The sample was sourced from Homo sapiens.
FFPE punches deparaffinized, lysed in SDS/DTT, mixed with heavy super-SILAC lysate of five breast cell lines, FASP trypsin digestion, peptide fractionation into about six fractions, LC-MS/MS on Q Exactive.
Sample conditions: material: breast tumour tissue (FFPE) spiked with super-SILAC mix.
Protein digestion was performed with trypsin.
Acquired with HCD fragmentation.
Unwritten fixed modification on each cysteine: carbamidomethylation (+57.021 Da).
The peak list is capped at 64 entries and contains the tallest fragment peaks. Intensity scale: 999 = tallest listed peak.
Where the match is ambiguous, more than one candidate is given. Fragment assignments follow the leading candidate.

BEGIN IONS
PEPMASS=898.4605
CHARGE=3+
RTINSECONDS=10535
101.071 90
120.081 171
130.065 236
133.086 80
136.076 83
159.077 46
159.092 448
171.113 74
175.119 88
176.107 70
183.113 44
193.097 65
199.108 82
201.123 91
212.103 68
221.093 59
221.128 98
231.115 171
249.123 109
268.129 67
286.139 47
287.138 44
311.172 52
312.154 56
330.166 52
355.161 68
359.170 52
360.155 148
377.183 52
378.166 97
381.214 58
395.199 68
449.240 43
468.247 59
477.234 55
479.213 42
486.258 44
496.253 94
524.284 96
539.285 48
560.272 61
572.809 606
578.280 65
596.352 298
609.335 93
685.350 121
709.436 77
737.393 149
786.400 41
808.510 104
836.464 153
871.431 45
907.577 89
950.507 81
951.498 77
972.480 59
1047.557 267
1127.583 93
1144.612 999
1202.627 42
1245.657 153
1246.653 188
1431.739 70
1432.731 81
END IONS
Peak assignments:
* 101.071 = immonium Q
* 120.081 = immonium F
* 136.076 = immonium Y
* 159.077 = int. SA
* 159.092 = immonium W
* 171.113 = int. TP-28
* 175.119 = y_1
* 183.113 = int. VT-18
* 193.097 = int. GY-28
* 199.108 = int. TP
* 201.123 = int. VT
* 212.103 = int. PN
* 221.093 = int. GY
* 221.128 = a_2
* 231.115 = b_2-18
* 249.123 = b_2
* 268.129 = int. PTS-18
* 286.139 = int. PTS
* 311.172 = int. PNV
* 312.154 = int. TQ(deam)V-18
* 330.166 = int. TQ(deam)V
* 360.155 = b_3-18
* 378.166 = b_3
* 395.199 = y_3
* 449.240 = a_4
* 477.234 = b_4
* 486.258 = int. PTSLS
* 496.253 = y_4
* 524.284 = y_9^2
* 560.272 = b_5-18
* 572.809 = y_10^2
* 578.280 = b_5
* 609.335 = y_5
* 737.393 = y_6
* 836.464 = y_7
* 950.507 = y_8
* 1047.557 = y_9
* 1127.583 = y_10-17
* 1144.612 = y_10
* 1245.657 = y_11
* 1246.653 = y_11 iso1
* 1431.739 = y_12
* 1432.731 = y_12 iso1
Proposed sequence: FTQ(deam)VTPTSLSAQWTPPNVQLTGYR (confidence 99%)
Mods: deamidation on Q3; Elemental formula: C122H185N31O38; Calculated monoisotopic mass: 2692.3497 Da; Explained intensity: 77%; Bonds covered: 15 of 23; Organism: Homo sapiens; Order not shown by the fragments: F1-T2, P6-Q12, G22-Y23